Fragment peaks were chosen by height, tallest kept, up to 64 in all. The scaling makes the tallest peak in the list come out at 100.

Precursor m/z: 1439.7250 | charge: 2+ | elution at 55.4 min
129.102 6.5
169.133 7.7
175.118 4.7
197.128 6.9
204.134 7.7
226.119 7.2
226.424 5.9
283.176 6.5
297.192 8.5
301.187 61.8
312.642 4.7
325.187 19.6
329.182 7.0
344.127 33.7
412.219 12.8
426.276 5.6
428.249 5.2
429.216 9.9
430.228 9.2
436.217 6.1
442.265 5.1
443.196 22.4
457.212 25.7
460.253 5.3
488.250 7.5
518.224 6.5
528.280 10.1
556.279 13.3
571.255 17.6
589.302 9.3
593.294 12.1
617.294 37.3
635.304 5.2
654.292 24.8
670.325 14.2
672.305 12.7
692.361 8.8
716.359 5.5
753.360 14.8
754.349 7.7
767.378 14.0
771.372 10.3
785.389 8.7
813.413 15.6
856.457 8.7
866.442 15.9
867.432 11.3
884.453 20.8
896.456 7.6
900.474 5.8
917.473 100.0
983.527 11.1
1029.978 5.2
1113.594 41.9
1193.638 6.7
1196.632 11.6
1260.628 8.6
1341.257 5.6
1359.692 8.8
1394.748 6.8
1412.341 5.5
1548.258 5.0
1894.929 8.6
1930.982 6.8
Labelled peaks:
204.134  y2 +GK
301.187  y3 +P
430.228  y4 +E
593.294  y5 +Y
692.361  y6 +V
917.473  y9 +PGA
1113.594  y11 +PV
1260.628  y12 +M[Oxidation]
1359.692  y13 +V
1894.929  y18
197.128  b2 +VP
443.196  b4 +MD
556.279  b5 +I
670.325  b6 +N
771.372  b7 +T
884.453  b8 +I
983.527  b9 +V
129.102  y1-H2O
283.176  y3-H2O
412.219  y4-H2O
1196.632  y12-CH4SO
753.360  b7-H2O
754.349  b7-NH3
866.442  b8-H2O
867.432  b8-NH3
169.133  a2
856.457  a8
226.119  internal-PGA
325.187  internal-VPGA
329.182  internal-INT
344.127  internal-PMD
428.249  internal-NTIV
442.265  internal-INTI
457.212  internal-PMDI
488.250  internal-PGAVY
571.255  internal-PMDIN
617.294  internal-PGAVYE
672.305  internal-PMDINT
Putative peptide: VPMDINTIVGTYDVVM[Oxidation]PVPGAVYEPGK at M+1
Confidence: 90%
Formula: C130H205N29O40S2
Neutral mass: 2877.435 Da (M+1 peak)
Residues the ladder does not order: V1-P2, M3-D4, G10-V14, P17-V18, P19-A21, G26-K27

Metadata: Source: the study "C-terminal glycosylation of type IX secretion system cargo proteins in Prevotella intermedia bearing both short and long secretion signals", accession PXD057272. Origin (species): Prevotella intermedia ATCC 25611 = DSM 20706. Sample details: strain: ATCC 25611; medium: brain-heart infusion and tryptic soy broth with hemin, vitamin K and cysteine; time: 24 h growth. Proteins were subjected to digestion with trypsin. Spectrometer: Orbitrap Fusion Lumos.